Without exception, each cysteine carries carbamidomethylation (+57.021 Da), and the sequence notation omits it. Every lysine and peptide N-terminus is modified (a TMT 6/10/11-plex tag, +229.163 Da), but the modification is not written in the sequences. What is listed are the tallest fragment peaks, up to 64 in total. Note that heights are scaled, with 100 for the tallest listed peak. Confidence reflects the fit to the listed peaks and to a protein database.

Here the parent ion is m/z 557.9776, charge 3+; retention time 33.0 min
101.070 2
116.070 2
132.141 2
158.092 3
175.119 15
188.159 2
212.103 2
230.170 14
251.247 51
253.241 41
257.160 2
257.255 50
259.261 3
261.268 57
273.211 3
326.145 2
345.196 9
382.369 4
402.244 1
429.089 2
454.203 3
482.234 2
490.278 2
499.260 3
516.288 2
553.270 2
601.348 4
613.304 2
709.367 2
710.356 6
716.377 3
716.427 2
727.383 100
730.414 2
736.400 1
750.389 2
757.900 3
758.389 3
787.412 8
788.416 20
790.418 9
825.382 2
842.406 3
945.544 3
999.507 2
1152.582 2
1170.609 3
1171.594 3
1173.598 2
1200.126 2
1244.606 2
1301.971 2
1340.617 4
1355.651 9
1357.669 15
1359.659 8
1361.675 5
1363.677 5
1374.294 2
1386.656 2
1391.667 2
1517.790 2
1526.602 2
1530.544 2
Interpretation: DQKDPNNQVR
Conf.: 0.99
Also possible: -
Mods: only the fixed ones
Formula: C64[13C]8H120N20[15N]2O23
Theoretical neutral mass: 1670.9106 Da
Error: +0.2 ppm
Explained intensity: 34%
Neutral mass: 1670.911 Da
Marked peaks:
727.383	y6
175.119	y1
230.170	cleaved tag
345.196	b1
710.356	y6-NH3
601.348	internal QKD
454.203	internal PNNQ
945.544	b4
499.260	y4-NH3
158.092	y1-NH3
842.406	y7
613.304	y5-NH3
326.145	internal PNN
516.288	y4
553.270	internal PNNQV
825.382	y7-NH3
101.070	imm(Q)
257.160	y2-NH3
402.244	y3

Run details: Taxonomy: Mytilus galloprovincialis. Sample details: run type: fraction series; material: gills; mixed conditions: control, solvent control (acetone) and TDCPP 10 µg/L at 7 and 28 days; extract: high pH reversed-phase peptide fraction; fraction: fraction 3. Peptides were produced with trypsin as the protease. Data acquired on LTQ Orbitrap Elite.